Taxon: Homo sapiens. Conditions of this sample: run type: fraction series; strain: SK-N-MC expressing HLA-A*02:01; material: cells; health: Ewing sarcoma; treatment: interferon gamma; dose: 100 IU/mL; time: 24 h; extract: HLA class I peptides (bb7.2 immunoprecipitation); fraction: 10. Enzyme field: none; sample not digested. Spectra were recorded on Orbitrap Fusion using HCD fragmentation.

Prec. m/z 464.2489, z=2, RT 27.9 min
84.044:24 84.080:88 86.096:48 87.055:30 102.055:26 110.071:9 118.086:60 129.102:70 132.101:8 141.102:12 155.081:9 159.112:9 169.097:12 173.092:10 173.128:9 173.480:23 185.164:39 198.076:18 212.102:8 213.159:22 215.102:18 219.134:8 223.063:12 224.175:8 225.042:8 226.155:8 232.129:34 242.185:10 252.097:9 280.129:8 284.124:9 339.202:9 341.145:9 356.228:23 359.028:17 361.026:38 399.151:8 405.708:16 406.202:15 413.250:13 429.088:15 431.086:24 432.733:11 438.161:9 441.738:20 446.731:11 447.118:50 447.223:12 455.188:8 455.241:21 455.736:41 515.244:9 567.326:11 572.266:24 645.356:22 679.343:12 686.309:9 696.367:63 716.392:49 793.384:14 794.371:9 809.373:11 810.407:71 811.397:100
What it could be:
1. KLNGPGENV (0.99)
Molecular formula: C39H66N12O14
Mass error: +1.2 ppm
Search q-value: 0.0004
Measured neutral mass: 926.483 Da
What each peak is:
84.044 24 Imm-E-18
84.080 88 Imm-K-17
86.096 48 Imm-L/I
87.055 30 Imm-N
102.055 26 Imm-E
110.071 9 n/a
118.086 60 y1
129.102 70 n/a
132.101 8 n/a
141.102 12 n/a
155.081 9 n/a
159.112 9 n/a
169.097 12 n/a
173.092 10 n/a
173.128 9 n/a
173.480 23 n/a
185.164 39 n/a
198.076 18 n/a
212.102 8 int GPG
213.159 22 n/a
215.102 18 y2-17
219.134 8 n/a
223.063 12 n/a
224.175 8 b2-18
225.042 8 n/a
226.155 8 n/a
232.129 34 y2
242.185 10 b2
252.097 9 n/a
280.129 8 n/a
284.124 9 int PGE
339.202 9 b3-17
341.145 9 int GPGE
356.228 23 b3
359.028 17 n/a
361.026 38 n/a
399.151 8 n/a
405.708 16 b8^2
406.202 15 n/a
413.250 13 b4
429.088 15 n/a
431.086 24 n/a
432.733 11 n/a
438.161 9 n/a
441.738 20 n/a
446.731 11 n/a
447.118 50 n/a
447.223 12 n/a
455.188 8 n/a
455.241 21 parent-18^2
455.736 41 parent-17^2
515.244 9 y5
567.326 11 b6
572.266 24 y6
645.356 22 n/a
679.343 12 b7-17
686.309 9 y7
696.367 63 b7
716.392 49 n/a
793.384 14 b8-17
794.371 9 n/a
809.373 11 n/a
810.407 71 b8
811.397 100 n/a